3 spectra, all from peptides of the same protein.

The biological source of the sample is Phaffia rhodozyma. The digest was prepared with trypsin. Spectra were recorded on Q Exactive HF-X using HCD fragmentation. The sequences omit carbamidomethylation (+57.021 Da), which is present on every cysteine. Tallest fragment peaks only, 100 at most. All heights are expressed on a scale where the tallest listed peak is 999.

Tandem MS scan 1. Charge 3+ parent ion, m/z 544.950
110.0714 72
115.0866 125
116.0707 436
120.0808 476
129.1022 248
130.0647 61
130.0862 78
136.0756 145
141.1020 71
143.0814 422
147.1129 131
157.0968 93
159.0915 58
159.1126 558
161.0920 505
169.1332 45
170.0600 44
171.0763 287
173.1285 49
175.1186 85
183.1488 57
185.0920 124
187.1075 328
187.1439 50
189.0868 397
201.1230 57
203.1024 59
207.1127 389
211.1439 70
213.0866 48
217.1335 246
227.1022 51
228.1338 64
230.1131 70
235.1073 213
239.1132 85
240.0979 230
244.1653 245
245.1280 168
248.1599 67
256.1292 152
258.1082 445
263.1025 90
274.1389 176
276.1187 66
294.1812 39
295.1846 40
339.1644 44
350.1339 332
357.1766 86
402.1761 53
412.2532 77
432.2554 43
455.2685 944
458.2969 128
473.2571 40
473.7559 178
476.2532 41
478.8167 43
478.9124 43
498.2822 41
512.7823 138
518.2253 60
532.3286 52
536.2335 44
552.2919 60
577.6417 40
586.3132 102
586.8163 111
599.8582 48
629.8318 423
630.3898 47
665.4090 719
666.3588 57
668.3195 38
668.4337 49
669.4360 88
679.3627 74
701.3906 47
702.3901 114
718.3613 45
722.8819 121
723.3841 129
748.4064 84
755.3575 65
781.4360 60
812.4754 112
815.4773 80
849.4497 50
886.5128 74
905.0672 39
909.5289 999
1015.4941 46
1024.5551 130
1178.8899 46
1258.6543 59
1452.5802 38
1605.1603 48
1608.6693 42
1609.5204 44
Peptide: STSVSFDPFPRPAPK [very high, 99%]
Peak annotations: y8 at 909.5289; y8^2+ at 455.2685; y6 at 665.4090; SV-28 internal at 159.1126; a2 at 161.0920; imm F at 120.0808; b3-18 at 258.1082; y11^2+ at 629.8318; b2 at 189.0868; SF-28 internal at 207.1127; SFD internal at 350.1339; SV internal at 187.1075; b2-18 at 171.0763; y1-18 at 129.1022; PF-28 internal at 217.1335; y2 at 244.1653; SF internal at 235.1073; SVS internal at 274.1389; PF internal at 245.1280; SVS-18 internal at 256.1292; y9^2+ at 512.7823; y1 at 147.1129; y9 at 1024.5551; y13^2+ iso1 at 723.3841; DP-28 internal at 185.0920; y13^2+ at 722.8819; y7 at 812.4754; y10^2+ iso1 at 586.8163; y10^2+ at 586.3132; FD internal at 263.1025; b4-18 at 357.1766; y1-17 at 130.0862; y4 at 412.2532; y12^2+ at 679.3627; b3 at 276.1187; y11 at 1258.6543; DP internal at 213.0866; PFPR internal at 498.2822

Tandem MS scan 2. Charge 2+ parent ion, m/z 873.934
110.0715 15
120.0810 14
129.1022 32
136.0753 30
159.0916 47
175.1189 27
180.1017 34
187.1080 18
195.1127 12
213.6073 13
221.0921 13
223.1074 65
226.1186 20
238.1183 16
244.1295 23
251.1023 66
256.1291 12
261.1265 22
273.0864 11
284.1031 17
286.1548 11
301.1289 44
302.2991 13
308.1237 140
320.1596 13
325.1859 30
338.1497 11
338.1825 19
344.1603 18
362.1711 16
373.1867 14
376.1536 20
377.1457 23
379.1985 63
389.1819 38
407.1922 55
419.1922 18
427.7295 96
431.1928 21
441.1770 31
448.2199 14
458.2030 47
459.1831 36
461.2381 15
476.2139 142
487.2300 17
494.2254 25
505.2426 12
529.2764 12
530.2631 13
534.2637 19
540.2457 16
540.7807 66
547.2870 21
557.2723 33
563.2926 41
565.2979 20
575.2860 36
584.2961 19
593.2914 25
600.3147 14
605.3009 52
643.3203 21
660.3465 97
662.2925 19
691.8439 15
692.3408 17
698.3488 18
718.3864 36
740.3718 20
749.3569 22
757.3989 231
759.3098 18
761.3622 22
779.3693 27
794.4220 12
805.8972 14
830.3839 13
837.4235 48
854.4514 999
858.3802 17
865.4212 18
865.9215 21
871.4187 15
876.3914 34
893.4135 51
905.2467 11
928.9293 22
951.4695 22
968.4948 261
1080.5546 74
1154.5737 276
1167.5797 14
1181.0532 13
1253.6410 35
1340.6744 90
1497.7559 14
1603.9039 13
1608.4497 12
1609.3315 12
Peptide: SYGVSVWNPPPPQYR [very high, 99%]
Peak annotations: y7 at 854.4514; y9 at 1154.5737; y8 at 968.4948; y6 at 757.3989; b5-18 at 476.2139; b3 at 308.1237; y5 at 660.3465; y7^2+ at 427.7295; y11 at 1340.6744; b2 at 251.1023; a2 at 223.1074; a4 at 379.1985; b4 at 407.1922; b8 at 893.4135; y7-17 at 837.4235; imm W at 159.0916; WN internal at 301.1289; y4 at 563.2926; b4-18 at 389.1819; b6-18 at 575.2860; y10 at 1253.6410; b8-17 at 876.3914; imm Y at 136.0753; y1 at 175.1189; b7 at 779.3693; b5 at 494.2254; b6 at 593.2914; GVS internal at 244.1295; y8-17 at 951.4695; b7-18 at 761.3622; precursor-17^2+ iso1 at 865.9215; y5-17 at 643.3203; PQ internal at 226.1186; y6-17 at 740.3718; a6 at 565.2979; y2 at 338.1825; VS internal at 187.1080; precursor-17^2+ at 865.4212; SVWN internal at 487.2300; SVW internal at 373.1867; YG internal at 221.0921; YGV internal at 320.1596; PP internal at 195.1127; VW internal at 286.1548

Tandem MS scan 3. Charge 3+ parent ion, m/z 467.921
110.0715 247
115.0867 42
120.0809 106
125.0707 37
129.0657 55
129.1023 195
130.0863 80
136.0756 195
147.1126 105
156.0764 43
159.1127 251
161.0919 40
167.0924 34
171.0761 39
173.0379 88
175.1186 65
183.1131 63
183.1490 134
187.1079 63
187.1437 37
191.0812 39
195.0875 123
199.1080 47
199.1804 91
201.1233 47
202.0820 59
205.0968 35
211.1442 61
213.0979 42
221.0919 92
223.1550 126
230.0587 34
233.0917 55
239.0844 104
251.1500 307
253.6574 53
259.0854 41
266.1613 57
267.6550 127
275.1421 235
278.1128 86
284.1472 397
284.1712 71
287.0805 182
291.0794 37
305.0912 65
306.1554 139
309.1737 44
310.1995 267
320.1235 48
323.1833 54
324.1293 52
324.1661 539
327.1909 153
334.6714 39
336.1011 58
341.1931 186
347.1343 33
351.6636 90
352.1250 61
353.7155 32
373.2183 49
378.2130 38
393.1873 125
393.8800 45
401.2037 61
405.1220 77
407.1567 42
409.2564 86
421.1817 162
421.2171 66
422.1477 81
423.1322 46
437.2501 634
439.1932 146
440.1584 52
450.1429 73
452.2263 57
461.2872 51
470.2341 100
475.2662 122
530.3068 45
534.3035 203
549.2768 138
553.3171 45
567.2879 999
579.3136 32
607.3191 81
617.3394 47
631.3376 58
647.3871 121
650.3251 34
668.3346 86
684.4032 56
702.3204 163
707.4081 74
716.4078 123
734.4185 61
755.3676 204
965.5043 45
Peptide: SVHLPISTPEGHK [very high, 99%]
Peak annotations: y5 at 567.2879; b4 at 437.2501; b3 at 324.1661; y5^2+ at 284.1472; HL internal at 251.1500; a2 at 159.1127; imm H at 110.0715; y5-18^2+ at 275.1421; y7 at 755.3676; b5 at 534.3035; y1-18 at 129.1023; y3 at 341.1931; PEGH internal at 421.1817; b3-18 at 306.1554; y5-18 at 549.2768; LP-28 internal at 183.1490; b5^2+ at 267.6550; HL-28 internal at 223.1550; b7-18 at 716.4078; GH internal at 195.0875; b6 at 647.3871; y1 at 147.1126; y4 at 470.2341; a4 at 409.2564; y6 at 668.3346; y1-17 at 130.0863; y2 at 284.1712; b2 at 187.1079; IS-18 internal at 183.1131; LP internal at 211.1442; b7 at 734.4185; y2-18 at 266.1613; y4-18 at 452.2263; y3-18 at 323.1833; EGH internal at 324.1293; HLPI internal at 461.2872; TP internal at 199.1080; IS internal at 201.1233; y9 at 965.5043; y6^2+ at 334.6714; GH-28 internal at 167.0924; y6-18 at 650.3251

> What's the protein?
Uncharacterized protein CLU1/cluA/TIF31 involved in mitochondrial morphology/distribution, also found associated with eIF-3 (A0A0F7SHE6).